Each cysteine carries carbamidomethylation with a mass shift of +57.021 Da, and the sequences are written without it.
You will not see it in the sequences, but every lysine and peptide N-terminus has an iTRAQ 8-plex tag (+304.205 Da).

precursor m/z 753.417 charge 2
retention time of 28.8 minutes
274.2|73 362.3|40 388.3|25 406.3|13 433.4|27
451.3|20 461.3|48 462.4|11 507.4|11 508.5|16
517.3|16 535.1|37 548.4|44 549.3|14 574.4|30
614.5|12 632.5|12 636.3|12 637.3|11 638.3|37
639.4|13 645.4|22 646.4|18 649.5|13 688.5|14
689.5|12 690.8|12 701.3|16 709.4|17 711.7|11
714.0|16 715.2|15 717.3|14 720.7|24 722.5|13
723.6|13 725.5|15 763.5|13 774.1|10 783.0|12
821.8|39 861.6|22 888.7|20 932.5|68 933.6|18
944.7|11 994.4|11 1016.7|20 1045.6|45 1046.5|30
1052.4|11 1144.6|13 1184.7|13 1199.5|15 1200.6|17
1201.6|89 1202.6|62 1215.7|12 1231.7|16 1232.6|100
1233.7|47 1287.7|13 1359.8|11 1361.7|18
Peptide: GVIANQETDVR
Match confidence: 99%
Next best: none close
Modifications: only the fixed ones; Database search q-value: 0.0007; Residues the ladder does not order: N5-E7, T8-D9, V10-R11
Identified fragments: 274.2 y2, 362.3 b1, 433.4 a2, 461.3 b2, 462.4 b2 M+1, 574.4 b3, 645.4 b4, 861.6 y7, 932.5 y8, 933.6 y8 M+1, 1016.7 b7, 1045.6 y9, 1046.5 y9 M+1, 1144.6 y10, 1215.7 b9-NH3, 1232.6 b9, 1233.7 b9 M+1

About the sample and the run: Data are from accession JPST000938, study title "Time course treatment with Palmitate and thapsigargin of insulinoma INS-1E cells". Source organism: Rattus rattus. Sample details: material: INS-1E insulinoma cells; strain: INS-1E. Digestion of the proteins employed trypsin. Fragmentation was carried out by CID, with LTQ Orbitrap Velos as the instrument. Fragments were measured at unit resolution, so match them within 0.5 m/z.